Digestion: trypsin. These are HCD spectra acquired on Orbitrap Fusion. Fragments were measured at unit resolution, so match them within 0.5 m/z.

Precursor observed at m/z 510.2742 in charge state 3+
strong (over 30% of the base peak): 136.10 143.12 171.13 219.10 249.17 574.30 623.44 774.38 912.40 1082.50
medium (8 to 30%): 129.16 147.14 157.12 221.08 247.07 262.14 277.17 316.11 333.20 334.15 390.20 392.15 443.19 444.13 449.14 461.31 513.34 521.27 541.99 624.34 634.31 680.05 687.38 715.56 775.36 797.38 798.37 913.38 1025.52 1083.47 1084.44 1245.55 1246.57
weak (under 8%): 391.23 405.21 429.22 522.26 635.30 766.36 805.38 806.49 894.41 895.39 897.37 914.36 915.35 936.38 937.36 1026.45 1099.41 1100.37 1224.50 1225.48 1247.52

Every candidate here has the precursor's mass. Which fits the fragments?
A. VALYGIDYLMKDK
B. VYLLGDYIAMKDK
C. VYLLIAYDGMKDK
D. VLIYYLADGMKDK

VALYGIDYLMKDK, option A.

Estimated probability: 99%
Peak labels: y1 147.14, y2 262.14, y3 390.20, y4 521.27, y5 634.31, y6 797.38, y7 912.40, y8 1025.52, y8++ 513.34, y9 1082.50, y9++ 541.99, y10 1245.55, y10++ 623.44, y11++ 680.05, y12++ 715.56, b2 171.13, b8 895.39, y1-H2O 129.16, y7-H2O 894.41, b4-H2O 429.22, a2 143.12, imm. Y 136.10, y3 isotope 391.23, y4 isotope 522.26, y5 isotope 635.30, y6 isotope 798.37, y7 isotope 913.38, y8 isotope 1026.45, y9 isotope 1083.47, y10 isotope 1246.57